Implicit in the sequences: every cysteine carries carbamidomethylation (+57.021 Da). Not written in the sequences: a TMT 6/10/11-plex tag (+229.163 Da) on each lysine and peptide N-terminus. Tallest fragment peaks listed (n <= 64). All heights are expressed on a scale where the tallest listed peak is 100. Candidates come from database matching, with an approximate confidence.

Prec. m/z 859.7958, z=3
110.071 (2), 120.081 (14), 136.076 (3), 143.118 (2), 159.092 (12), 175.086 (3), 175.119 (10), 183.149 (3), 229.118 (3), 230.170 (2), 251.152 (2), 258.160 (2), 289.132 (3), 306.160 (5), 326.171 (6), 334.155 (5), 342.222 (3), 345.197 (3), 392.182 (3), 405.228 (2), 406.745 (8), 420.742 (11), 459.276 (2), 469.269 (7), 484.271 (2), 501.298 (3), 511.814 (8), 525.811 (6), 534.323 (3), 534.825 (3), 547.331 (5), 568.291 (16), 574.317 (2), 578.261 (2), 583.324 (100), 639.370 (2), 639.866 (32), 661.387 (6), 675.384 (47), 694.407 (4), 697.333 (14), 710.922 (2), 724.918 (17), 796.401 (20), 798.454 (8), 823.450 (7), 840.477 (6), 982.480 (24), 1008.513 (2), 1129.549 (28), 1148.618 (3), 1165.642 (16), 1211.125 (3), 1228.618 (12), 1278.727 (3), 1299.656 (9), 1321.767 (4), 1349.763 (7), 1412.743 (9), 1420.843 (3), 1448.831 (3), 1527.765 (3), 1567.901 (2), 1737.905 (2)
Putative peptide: DRPIEPLDLAVFWVEYVMR
Reliability: almost certain
PTMs: only the fixed ones
Calculated monoisotopic mass: 2576.3664 Da
Mass error: -0.3 ppm
Explained intensity: 89%
Cleavages seen: 16 of 18
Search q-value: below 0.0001
Order not fixed by the main ion series: P3-E5
What each peak is: 120.081 F immonium, 136.076 Y immonium, 159.092 W immonium, 175.119 y1, 229.118 internal LD, 230.170 cleaved tag, 251.152 b2++, 289.132 y2-NH3, 306.160 y2, 326.171 internal PLD, 334.155 internal FW, 345.197 b1, 392.182 internal VEY, 405.228 y3, 420.742 b5++, 469.269 b6++, 484.271 b2-NH3, 501.298 b2, 525.811 b7++, 568.291 y4, 574.317 b8-H2O++, 578.261 internal WVEY, 583.324 b8++, 639.866 b9++, 675.384 b10++, 694.407 b4-NH3, 697.333 y5, 724.918 b11++, 796.401 y6, 798.454 b12++, 823.450 b5-NH3, 840.477 b5, 982.480 y7, 1129.549 y8, 1148.618 b8-NH3, 1165.642 b8, 1228.618 y9, 1278.727 b9, 1299.656 y10, 1321.767 a10, 1349.763 b10, 1412.743 y11, 1420.843 a11, 1448.831 b11, 1527.765 y12, 1737.905 y14

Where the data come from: Sample source (organism): Mus musculus. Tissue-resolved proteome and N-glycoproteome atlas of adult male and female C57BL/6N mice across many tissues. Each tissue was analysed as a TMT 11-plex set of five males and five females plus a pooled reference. Conditions of this sample: strain: C57BL/6N; sex: male and female mixed in TMT set. Proteolytic enzyme: trypsin. Instrument: Orbitrap Exploris 240 (fragmentation by HCD).